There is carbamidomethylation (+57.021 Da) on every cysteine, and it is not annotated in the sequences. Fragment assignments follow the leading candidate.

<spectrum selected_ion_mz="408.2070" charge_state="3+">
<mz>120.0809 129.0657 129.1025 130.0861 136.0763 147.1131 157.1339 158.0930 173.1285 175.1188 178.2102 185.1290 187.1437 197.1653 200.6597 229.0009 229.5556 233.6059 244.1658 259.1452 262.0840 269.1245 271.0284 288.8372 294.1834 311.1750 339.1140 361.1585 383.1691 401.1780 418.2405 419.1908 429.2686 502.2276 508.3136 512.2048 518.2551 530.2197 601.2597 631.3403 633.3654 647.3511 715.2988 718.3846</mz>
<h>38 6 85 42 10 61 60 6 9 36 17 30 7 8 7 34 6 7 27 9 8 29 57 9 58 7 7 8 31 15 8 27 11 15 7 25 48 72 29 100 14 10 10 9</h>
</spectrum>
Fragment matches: 120.08 imm. F | 129.10 y1-18 | 130.09 y1-17 | 147.11 y1 | 269.12 b2-17 | 294.18 y2 | 383.17 b3-18 | 401.18 b3 | 502.23 a4 | 508.31 y4 | 512.20 b4-18 | 530.22 b4 | 601.26 b5 | 715.30 b6
Match: ERDEANTLFK (0.99)
Formula: C52H83N15O19; Calculated monoisotopic mass: 1221.5990 Da; Intensity explained: 46%; Bond coverage: 6 of 9; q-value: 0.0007; Source protein: Probable U2 small nuclear ribonucleoprotein A' (LOC113495002, A0A7E5VM37); Observed mass: 1221.599 Da; Order not shown by the fragments: E1-D3, T7-L8

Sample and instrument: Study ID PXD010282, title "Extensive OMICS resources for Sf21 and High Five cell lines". Organisms in this study: Spodoptera frugiperda and Trichoplusia ni. Sample details: strain: High Five; material: cells; extract: tryptic peptides, high pH reversed-phase prefractionated; method: MaxQuant Andromeda peak list, HCD FTMS. The sample was digested using trypsin. Fragment m/z values are singly charged equivalents where a charge could be assigned, and as recorded otherwise.